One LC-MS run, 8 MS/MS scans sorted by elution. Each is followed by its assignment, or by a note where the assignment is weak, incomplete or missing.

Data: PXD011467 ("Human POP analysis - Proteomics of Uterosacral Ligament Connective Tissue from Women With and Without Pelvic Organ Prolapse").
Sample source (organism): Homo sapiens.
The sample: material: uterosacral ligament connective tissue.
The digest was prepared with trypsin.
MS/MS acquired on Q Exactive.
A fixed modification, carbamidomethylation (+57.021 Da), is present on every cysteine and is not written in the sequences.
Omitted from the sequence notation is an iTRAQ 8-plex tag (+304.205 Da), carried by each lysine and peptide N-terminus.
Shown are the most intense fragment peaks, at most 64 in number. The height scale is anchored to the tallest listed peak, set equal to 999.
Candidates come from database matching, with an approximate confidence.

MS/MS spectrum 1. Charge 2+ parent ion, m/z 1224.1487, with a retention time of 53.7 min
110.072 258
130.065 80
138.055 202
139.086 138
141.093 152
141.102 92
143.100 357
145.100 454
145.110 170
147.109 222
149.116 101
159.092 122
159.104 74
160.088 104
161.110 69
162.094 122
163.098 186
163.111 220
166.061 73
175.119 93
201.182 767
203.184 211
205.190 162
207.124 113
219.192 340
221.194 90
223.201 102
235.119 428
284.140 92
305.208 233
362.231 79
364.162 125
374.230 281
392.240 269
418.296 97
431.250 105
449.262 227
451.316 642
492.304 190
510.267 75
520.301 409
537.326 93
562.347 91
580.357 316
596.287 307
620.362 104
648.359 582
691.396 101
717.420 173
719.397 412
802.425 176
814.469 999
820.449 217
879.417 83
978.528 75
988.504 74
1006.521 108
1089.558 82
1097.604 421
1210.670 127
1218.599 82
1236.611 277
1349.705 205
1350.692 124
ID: SGAQATWTELPWPHEK via the M+1 peak (99%)
Fragment annotation:
110.072 258 imm(H)
130.065 80 unassigned
138.055 202 unassigned
139.086 138 unassigned
141.093 152 unassigned
141.102 92 unassigned
143.100 357 unassigned
145.100 454 unassigned
145.110 170 unassigned
147.109 222 unassigned
149.116 101 unassigned
159.092 122 imm(W)
159.104 74 unassigned
160.088 104 unassigned
161.110 69 unassigned
162.094 122 unassigned
163.098 186 unassigned
163.111 220 unassigned
166.061 73 unassigned
175.119 93 unassigned
201.182 767 unassigned
203.184 211 unassigned
205.190 162 unassigned
207.124 113 int(PH-CO)
219.192 340 unassigned
221.194 90 unassigned
223.201 102 unassigned
235.119 428 int(PH)
284.140 92 int(PW)
305.208 233 unassigned
362.231 79 unassigned
364.162 125 int(PHE)
374.230 281 unassigned
392.240 269 b1
418.296 97 unassigned
431.250 105 b2-H2O
449.262 227 b2
451.316 642 y1
492.304 190 a3
510.267 75 unassigned
520.301 409 b3
537.326 93 unassigned
562.347 91 y2-H2O
580.357 316 y2
596.287 307 unassigned
620.362 104 a4
648.359 582 b4
691.396 101 a5
717.420 173 y3
719.397 412 b5
802.425 176 b6-H2O
814.469 999 y4
820.449 217 b6
879.417 83 unassigned
978.528 75 a7
988.504 74 b7-H2O
1006.521 108 b7
1089.558 82 b8-H2O
1097.604 421 y6
1210.670 127 y7
1218.599 82 b9-H2O
1236.611 277 b9
1349.705 205 b10
1350.692 124 unassigned

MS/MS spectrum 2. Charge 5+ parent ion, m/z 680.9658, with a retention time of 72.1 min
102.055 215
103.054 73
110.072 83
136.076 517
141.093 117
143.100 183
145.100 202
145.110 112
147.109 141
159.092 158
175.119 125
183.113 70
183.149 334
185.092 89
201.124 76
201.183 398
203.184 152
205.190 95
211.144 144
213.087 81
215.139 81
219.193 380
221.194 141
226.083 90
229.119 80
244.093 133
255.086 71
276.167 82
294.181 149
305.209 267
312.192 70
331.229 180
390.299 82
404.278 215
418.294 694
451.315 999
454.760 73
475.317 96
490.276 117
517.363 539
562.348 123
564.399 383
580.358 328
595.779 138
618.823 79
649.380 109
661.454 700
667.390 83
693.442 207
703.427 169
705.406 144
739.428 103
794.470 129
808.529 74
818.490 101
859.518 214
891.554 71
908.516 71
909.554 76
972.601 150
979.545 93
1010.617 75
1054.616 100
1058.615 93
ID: IVYNNADGTEINEVEVDPITTFPLK via the M+1 peak (75%); or IVYNNADGTEIN(+0.98)EVEVDPITTFPLK (25%)
Fragment annotation (first sequence):
102.055 215 imm(E)
103.054 73 unassigned
110.072 83 unassigned
136.076 517 imm(Y)
141.093 117 unassigned
143.100 183 unassigned
145.100 202 unassigned
145.110 112 unassigned
147.109 141 unassigned
159.092 158 unassigned
175.119 125 unassigned
183.113 70 unassigned
183.149 334 int(PI-CO)
185.092 89 int(DP-CO)
201.124 76 int(EV-CO)
201.183 398 unassigned
203.184 152 unassigned
205.190 95 unassigned
211.144 144 int(PI)
213.087 81 int(DP)
215.139 81 int(IT)
219.193 380 unassigned
221.194 141 unassigned
226.083 90 int(NE-H2O)
229.119 80 int(EV)
244.093 133 int(NE)
255.086 71 unassigned
276.167 82 unassigned
294.181 149 int(PIT-H2O)
305.209 267 whole tag
312.192 70 int(PIT)
331.229 180 y3(2+)
390.299 82 a1
404.278 215 unassigned
418.294 694 b1
451.315 999 y1
454.760 73 unassigned
475.317 96 unassigned
490.276 117 unassigned
517.363 539 b2
562.348 123 y7(2+)
564.399 383 y2
580.358 328 unassigned
595.779 138 unassigned
618.823 79 unassigned
649.380 109 unassigned
661.454 700 y3
667.390 83 unassigned
693.442 207 unassigned
703.427 169 unassigned
705.406 144 unassigned
739.428 103 unassigned
794.470 129 b4
808.529 74 y4
818.490 101 unassigned
859.518 214 unassigned
891.554 71 y5-H2O
908.516 71 b5
909.554 76 y5
972.601 150 unassigned
979.545 93 b6
1010.617 75 y6
1054.616 100 unassigned
1058.615 93 unassigned

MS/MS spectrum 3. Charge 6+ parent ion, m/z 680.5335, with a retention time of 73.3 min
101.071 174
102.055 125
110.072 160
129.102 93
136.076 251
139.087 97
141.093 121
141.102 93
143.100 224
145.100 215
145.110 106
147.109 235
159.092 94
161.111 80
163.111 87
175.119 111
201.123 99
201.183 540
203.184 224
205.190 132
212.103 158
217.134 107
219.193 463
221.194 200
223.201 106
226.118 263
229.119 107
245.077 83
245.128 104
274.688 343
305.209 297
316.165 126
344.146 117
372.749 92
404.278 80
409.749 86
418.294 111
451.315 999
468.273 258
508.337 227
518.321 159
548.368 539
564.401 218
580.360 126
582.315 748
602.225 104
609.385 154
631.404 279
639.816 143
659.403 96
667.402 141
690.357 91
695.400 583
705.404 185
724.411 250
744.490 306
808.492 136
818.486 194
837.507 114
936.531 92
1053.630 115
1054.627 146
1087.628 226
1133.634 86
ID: YNILPEKEEFPFALGVQTLPQTCDEPK via the M+2 peak (75%); or YNILPEKEEFPFALGVQ(+0.98)TLPQTCDEPK via the M+1 peak (15%)
Fragment annotation (first sequence):
101.071 174 imm(Q)
102.055 125 imm(E)
110.072 160 unassigned
129.102 93 unassigned
136.076 251 imm(Y)
139.087 97 unassigned
141.093 121 unassigned
141.102 93 unassigned
143.100 224 unassigned
145.100 215 unassigned
145.110 106 unassigned
147.109 235 unassigned
159.092 94 unassigned
161.111 80 unassigned
163.111 87 unassigned
175.119 111 unassigned
201.123 99 unassigned
201.183 540 unassigned
203.184 224 unassigned
205.190 132 unassigned
212.103 158 unassigned
217.134 107 unassigned
219.193 463 unassigned
221.194 200 unassigned
223.201 106 unassigned
226.118 263 unassigned
229.119 107 unassigned
245.077 83 unassigned
245.128 104 unassigned
274.688 343 y2(2+)
305.209 297 whole tag
316.165 126 int(PFA)
344.146 117 unassigned
372.749 92 unassigned
404.278 80 unassigned
409.749 86 unassigned
418.294 111 unassigned
451.315 999 y1
468.273 258 b1
508.337 227 unassigned
518.321 159 unassigned
548.368 539 y2
564.401 218 unassigned
580.360 126 unassigned
582.315 748 b2
602.225 104 int(PQTCD)
609.385 154 unassigned
631.404 279 unassigned
639.816 143 y8(2+)
659.403 96 y3-H2O
667.402 141 a3
690.357 91 unassigned
695.400 583 b3
705.404 185 unassigned
724.411 250 unassigned
744.490 306 unassigned
808.492 136 unassigned
818.486 194 unassigned
837.507 114 unassigned
936.531 92 unassigned
1053.630 115 unassigned
1054.627 146 unassigned
1087.628 226 unassigned
1133.634 86 unassigned

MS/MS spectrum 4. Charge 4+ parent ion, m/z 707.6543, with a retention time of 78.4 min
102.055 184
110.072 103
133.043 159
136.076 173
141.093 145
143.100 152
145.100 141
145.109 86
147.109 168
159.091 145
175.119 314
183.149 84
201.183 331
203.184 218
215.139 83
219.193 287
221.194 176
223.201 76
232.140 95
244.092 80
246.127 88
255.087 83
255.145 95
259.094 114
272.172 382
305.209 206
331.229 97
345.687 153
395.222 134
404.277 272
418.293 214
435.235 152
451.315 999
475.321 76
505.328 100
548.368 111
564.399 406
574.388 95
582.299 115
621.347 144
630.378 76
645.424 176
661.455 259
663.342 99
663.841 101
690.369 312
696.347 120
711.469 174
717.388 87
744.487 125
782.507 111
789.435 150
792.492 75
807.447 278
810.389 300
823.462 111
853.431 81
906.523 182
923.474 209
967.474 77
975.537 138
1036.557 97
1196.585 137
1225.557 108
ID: VTFNGLNQM(+15.99)IVIELGTNPLK via the M+2 peak (55%); or VTFNGLN(+0.98)QM(+15.99)IVIELGTNPLK via the M+1 peak (10%); or VTFNGLNQM(+15.99)IVIELGTN(+0.98)PLK via the M+1 peak (10%)
Fragment annotation (first sequence):
102.055 184 imm(E)
110.072 103 unassigned
133.043 159 unassigned
136.076 173 unassigned
141.093 145 unassigned
143.100 152 unassigned
145.100 141 unassigned
145.109 86 unassigned
147.109 168 unassigned
159.091 145 unassigned
175.119 314 unassigned
183.149 84 unassigned
201.183 331 unassigned
203.184 218 unassigned
215.139 83 unassigned
219.193 287 unassigned
221.194 176 unassigned
223.201 76 unassigned
232.140 95 unassigned
244.092 80 unassigned
246.127 88 unassigned
255.087 83 unassigned
255.145 95 unassigned
259.094 114 unassigned
272.172 382 unassigned
305.209 206 whole tag
331.229 97 y3(2+)
345.687 153 unassigned
395.222 134 unassigned
404.277 272 b1
418.293 214 unassigned
435.235 152 unassigned
451.315 999 y1
475.321 76 unassigned
505.328 100 b2
548.368 111 unassigned
564.399 406 y2
574.388 95 unassigned
582.299 115 unassigned
621.347 144 unassigned
630.378 76 unassigned
645.424 176 unassigned
661.455 259 y3
663.342 99 unassigned
663.841 101 unassigned
690.369 312 unassigned
696.347 120 unassigned
711.469 174 unassigned
717.388 87 unassigned
744.487 125 unassigned
782.507 111 unassigned
789.435 150 unassigned
792.492 75 unassigned
807.447 278 unassigned
810.389 300 unassigned
823.462 111 b5
853.431 81 unassigned
906.523 182 unassigned
923.474 209 unassigned
967.474 77 unassigned
975.537 138 unassigned
1036.557 97 unassigned
1196.585 137 unassigned
1225.557 108 unassigned

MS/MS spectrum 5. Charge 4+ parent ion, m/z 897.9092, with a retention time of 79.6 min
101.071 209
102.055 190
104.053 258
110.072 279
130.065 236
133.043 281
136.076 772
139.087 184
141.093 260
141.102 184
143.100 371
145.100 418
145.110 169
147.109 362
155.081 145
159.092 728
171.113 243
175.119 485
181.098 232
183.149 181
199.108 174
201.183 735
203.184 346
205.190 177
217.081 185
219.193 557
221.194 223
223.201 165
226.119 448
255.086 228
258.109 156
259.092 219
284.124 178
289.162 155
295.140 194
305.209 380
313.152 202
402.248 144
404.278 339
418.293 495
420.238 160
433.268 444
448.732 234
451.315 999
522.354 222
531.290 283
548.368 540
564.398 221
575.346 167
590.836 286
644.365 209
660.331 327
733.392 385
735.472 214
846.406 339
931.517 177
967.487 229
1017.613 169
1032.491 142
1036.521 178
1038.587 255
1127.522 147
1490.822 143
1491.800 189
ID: QWNYACMPTPQSLGEPTECWWEEINR via the M+2 peak (90%)
Fragment annotation:
101.071 209 imm(Q)
102.055 190 imm(E)
104.053 258 imm(M)
110.072 279 unassigned
130.065 236 unassigned
133.043 281 imm(C(cam))
136.076 772 imm(Y)
139.087 184 unassigned
141.093 260 unassigned
141.102 184 unassigned
143.100 371 unassigned
145.100 418 unassigned
145.110 169 unassigned
147.109 362 unassigned
155.081 145 unassigned
159.092 728 imm(W)
171.113 243 unassigned
175.119 485 y1
181.098 232 unassigned
183.149 181 unassigned
199.108 174 unassigned
201.183 735 unassigned
203.184 346 unassigned
205.190 177 unassigned
217.081 185 unassigned
219.193 557 unassigned
221.194 223 unassigned
223.201 165 unassigned
226.119 448 unassigned
255.086 228 unassigned
258.109 156 unassigned
259.092 219 unassigned
284.124 178 int(GEP)
289.162 155 y2
295.140 194 int(PQS-H2O)
305.209 380 unassigned
313.152 202 int(PQS)
402.248 144 y3
404.278 339 unassigned
418.293 495 unassigned
420.238 160 unassigned
433.268 444 b1
448.732 234 unassigned
451.315 999 unassigned
522.354 222 unassigned
531.290 283 y4
548.368 540 unassigned
564.398 221 unassigned
575.346 167 unassigned
590.836 286 unassigned
644.365 209 unassigned
660.331 327 y5
733.392 385 b3
735.472 214 unassigned
846.406 339 y6
931.517 177 unassigned
967.487 229 b5
1017.613 169 unassigned
1032.491 142 y7
1036.521 178 unassigned
1038.587 255 unassigned
1127.522 147 b6
1490.822 143 unassigned
1491.800 189 unassigned

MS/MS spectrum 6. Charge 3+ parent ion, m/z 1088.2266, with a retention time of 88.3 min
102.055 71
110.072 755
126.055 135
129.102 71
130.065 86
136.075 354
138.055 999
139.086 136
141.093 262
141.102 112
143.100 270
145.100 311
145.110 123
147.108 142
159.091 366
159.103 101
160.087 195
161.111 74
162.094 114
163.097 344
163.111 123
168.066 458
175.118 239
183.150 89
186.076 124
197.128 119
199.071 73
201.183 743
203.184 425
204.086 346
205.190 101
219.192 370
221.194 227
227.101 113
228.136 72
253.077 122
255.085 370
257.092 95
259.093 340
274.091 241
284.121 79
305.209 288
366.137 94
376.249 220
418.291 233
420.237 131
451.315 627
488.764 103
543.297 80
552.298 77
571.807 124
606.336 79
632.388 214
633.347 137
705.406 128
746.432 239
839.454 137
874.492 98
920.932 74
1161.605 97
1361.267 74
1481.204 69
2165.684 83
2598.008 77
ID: AQELQQTGVLGAFESSFWHMQEK via the M+3 peak (80%)
Fragment annotation:
102.055 71 imm(E)
110.072 755 imm(H)
126.055 135 unassigned
129.102 71 unassigned
130.065 86 unassigned
136.075 354 unassigned
138.055 999 unassigned
139.086 136 unassigned
141.093 262 unassigned
141.102 112 unassigned
143.100 270 unassigned
145.100 311 unassigned
145.110 123 unassigned
147.108 142 unassigned
159.091 366 imm(W)
159.103 101 unassigned
160.087 195 unassigned
161.111 74 unassigned
162.094 114 unassigned
163.097 344 unassigned
163.111 123 unassigned
168.066 458 unassigned
175.118 239 unassigned
183.150 89 unassigned
186.076 124 unassigned
197.128 119 unassigned
199.071 73 unassigned
201.183 743 unassigned
203.184 425 unassigned
204.086 346 unassigned
205.190 101 unassigned
219.192 370 unassigned
221.194 227 unassigned
227.101 113 unassigned
228.136 72 unassigned
253.077 122 unassigned
255.085 370 unassigned
257.092 95 unassigned
259.093 340 unassigned
274.091 241 unassigned
284.121 79 unassigned
305.209 288 whole tag
366.137 94 unassigned
376.249 220 b1
418.291 233 unassigned
420.237 131 y4(2+)
451.315 627 y1
488.764 103 y5(2+)
543.297 80 unassigned
552.298 77 unassigned
571.807 124 unassigned
606.336 79 unassigned
632.388 214 unassigned
633.347 137 b3
705.406 128 unassigned
746.432 239 b4
839.454 137 y4
874.492 98 b5
920.932 74 unassigned
1161.605 97 unassigned
1361.267 74 unassigned
1481.204 69 unassigned
2165.684 83 unassigned
2598.008 77 unassigned

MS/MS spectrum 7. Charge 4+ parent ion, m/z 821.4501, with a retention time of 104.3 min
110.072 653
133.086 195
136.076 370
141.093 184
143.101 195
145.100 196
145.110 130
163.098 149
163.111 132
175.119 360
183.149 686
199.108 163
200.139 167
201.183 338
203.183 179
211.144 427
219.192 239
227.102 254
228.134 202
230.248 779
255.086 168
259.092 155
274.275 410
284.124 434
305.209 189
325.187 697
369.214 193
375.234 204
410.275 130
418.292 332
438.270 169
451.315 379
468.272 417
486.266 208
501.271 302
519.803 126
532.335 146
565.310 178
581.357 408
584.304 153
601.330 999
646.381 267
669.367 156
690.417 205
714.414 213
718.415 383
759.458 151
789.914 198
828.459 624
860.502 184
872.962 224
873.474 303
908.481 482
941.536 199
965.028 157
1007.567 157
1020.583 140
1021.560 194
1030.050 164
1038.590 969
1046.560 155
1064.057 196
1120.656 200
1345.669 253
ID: LNNLTFLYLDHN(-17.03)ALESVPLNLPESLR (65%)
Fragment annotation:
110.072 653 imm(H)
133.086 195 unassigned
136.076 370 imm(Y)
141.093 184 unassigned
143.101 195 unassigned
145.100 196 unassigned
145.110 130 unassigned
163.098 149 unassigned
163.111 132 unassigned
175.119 360 y1
183.149 686 unassigned
199.108 163 unassigned
200.139 167 unassigned
201.183 338 unassigned
203.183 179 unassigned
211.144 427 unassigned
219.192 239 unassigned
227.102 254 unassigned
228.134 202 unassigned
230.248 779 unassigned
255.086 168 unassigned
259.092 155 unassigned
274.275 410 unassigned
284.124 434 unassigned
305.209 189 unassigned
325.187 697 int(PLN)
369.214 193 unassigned
375.234 204 y3
410.275 130 unassigned
418.292 332 b1
438.270 169 int(PLNL)
451.315 379 unassigned
468.272 417 unassigned
486.266 208 y4-H2O
501.271 302 unassigned
519.803 126 y9(2+)
532.335 146 b2
565.310 178 unassigned
581.357 408 unassigned
584.304 153 y5-NH3
601.330 999 y5
646.381 267 b3
669.367 156 unassigned
690.417 205 unassigned
714.414 213 y6
718.415 383 unassigned
759.458 151 b4
789.914 198 unassigned
828.459 624 y7
860.502 184 b5
872.962 224 unassigned
873.474 303 b12(2+)
908.481 482 unassigned
941.536 199 y8
965.028 157 unassigned
1007.567 157 b6
1020.583 140 y9-H2O
1021.560 194 y9-NH3
1030.050 164 b15(2+)
1038.590 969 y9
1046.560 155 unassigned
1064.057 196 unassigned
1120.656 200 b7
1345.669 253 unassigned

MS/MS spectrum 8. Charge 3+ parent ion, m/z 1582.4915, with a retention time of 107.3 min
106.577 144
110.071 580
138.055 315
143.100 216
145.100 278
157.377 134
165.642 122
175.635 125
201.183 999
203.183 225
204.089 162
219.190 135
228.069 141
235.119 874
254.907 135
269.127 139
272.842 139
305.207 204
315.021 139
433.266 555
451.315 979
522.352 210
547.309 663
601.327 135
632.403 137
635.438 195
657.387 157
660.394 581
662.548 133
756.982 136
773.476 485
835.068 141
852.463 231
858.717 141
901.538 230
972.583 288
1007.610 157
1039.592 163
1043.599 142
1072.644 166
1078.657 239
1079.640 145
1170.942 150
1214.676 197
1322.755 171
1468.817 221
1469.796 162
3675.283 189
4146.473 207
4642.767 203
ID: QNLLQAAGNVGQASGELLQQIGESDTDPHFQDALMQLAK via the M+1 peak (65%); or QNLLQAAGNVGQASGELLQQIGESDTDPHFQ(+0.98)DALMQLAK (20%)
Fragment annotation (first sequence):
106.577 144 unassigned
110.071 580 imm(H)
138.055 315 unassigned
143.100 216 unassigned
145.100 278 unassigned
157.377 134 unassigned
165.642 122 unassigned
175.635 125 unassigned
201.183 999 unassigned
203.183 225 unassigned
204.089 162 unassigned
219.190 135 unassigned
228.069 141 unassigned
235.119 874 int(PH)
254.907 135 unassigned
269.127 139 unassigned
272.842 139 unassigned
305.207 204 unassigned
315.021 139 unassigned
433.266 555 b1
451.315 979 y1
522.352 210 y2
547.309 663 b2
601.327 135 unassigned
632.403 137 a3
635.438 195 y3
657.387 157 unassigned
660.394 581 b3
662.548 133 unassigned
756.982 136 unassigned
773.476 485 b4
835.068 141 unassigned
852.463 231 unassigned
858.717 141 unassigned
901.538 230 b5
972.583 288 b6
1007.610 157 y6
1039.592 163 unassigned
1043.599 142 b7
1072.644 166 unassigned
1078.657 239 y7
1079.640 145 unassigned
1170.942 150 unassigned
1214.676 197 b9
1322.755 171 unassigned
1468.817 221 y10
1469.796 162 unassigned
3675.283 189 unassigned
4146.473 207 unassigned
4642.767 203 unassigned